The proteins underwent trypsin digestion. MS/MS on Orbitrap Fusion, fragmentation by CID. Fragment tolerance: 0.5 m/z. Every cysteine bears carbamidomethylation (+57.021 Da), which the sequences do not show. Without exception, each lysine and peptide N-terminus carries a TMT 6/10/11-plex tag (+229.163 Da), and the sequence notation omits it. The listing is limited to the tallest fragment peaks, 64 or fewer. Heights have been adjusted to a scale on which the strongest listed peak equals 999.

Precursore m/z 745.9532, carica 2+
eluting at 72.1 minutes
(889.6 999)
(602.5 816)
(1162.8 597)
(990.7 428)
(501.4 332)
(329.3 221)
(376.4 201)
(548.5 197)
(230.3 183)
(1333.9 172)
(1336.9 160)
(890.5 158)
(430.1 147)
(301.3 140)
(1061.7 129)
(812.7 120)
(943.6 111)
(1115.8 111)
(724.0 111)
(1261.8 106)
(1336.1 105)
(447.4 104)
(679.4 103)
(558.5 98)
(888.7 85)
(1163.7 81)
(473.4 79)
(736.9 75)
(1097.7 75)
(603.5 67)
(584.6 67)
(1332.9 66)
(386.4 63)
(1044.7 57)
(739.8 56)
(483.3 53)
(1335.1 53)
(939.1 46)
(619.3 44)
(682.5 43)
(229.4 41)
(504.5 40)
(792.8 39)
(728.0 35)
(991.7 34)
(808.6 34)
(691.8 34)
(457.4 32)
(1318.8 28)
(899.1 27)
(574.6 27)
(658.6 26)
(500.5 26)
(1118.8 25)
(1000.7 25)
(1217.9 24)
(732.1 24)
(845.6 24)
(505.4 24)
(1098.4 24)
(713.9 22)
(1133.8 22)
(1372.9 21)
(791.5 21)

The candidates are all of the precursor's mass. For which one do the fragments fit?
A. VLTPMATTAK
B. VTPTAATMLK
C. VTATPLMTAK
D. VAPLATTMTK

Final answer: C, VTATPLMTAK. Matched fragment ions of the b and y series: 8 for A, 7 for B, 17 for C and 4 for D.

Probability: 0.99
Ion assignments: 301.3 [a1]; 329.3 [b1]; 376.4 [y1]; 447.4 [y2]; 473.4 [a3]; 483.3 [b3-H2O]; 501.4 [b3]; 548.5 [y3]; 574.6 [a4]; 584.6 [b4-H2O]; 602.5 [b4]; 603.5 [b4 iso1]; 679.4 [y4]; 682.5 [b5-NH3]; 812.7 [b6]; 889.6 [y6]; 890.5 [y6 iso1]; 943.6 [b7]; 990.7 [y7]; 991.7 [y7 iso1]; 1061.7 [y8]; 1097.7 [b9-H2O]; 1115.8 [b9]; 1162.8 [y9]; 1163.7 [y9 iso1]